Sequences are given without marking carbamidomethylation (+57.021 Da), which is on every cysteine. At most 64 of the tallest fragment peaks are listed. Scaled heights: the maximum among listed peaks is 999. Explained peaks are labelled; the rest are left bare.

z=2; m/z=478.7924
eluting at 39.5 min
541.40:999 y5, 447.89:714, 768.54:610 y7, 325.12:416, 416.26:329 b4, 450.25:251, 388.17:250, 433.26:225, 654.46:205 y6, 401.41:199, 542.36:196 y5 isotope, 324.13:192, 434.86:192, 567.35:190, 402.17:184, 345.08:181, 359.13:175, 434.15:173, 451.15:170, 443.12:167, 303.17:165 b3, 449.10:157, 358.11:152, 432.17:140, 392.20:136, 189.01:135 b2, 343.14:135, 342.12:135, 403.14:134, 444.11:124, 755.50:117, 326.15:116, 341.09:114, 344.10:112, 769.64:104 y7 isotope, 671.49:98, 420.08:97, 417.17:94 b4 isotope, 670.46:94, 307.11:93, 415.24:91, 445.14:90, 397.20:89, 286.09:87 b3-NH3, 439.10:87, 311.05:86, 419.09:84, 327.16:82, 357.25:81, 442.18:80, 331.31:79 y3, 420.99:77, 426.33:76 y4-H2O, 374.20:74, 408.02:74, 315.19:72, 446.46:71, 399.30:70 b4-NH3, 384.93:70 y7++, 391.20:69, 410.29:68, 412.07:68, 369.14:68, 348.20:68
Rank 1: TSNIPILAK
Confidence: secure
Molecular formula: C43H77N11O13 | Calculated mass: 955.5702 Da | Mass error: +0.0 ppm | Bond coverage: 4 of 8 | Protein match: GMP reductase (GMPR, V5BAV1) | Taxon: Trypanosoma cruzi | Measured neutral mass: 955.570 Da

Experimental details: This sample is of Trypanosoma cruzi Dm28c origin. Sample conditions: strain: Dm28c; genotype: wild type. Digested with trypsin. The instrument in this experiment was LTQ Orbitrap XL ETD. Low-resolution MS/MS; allow 0.5 m/z on fragment masses.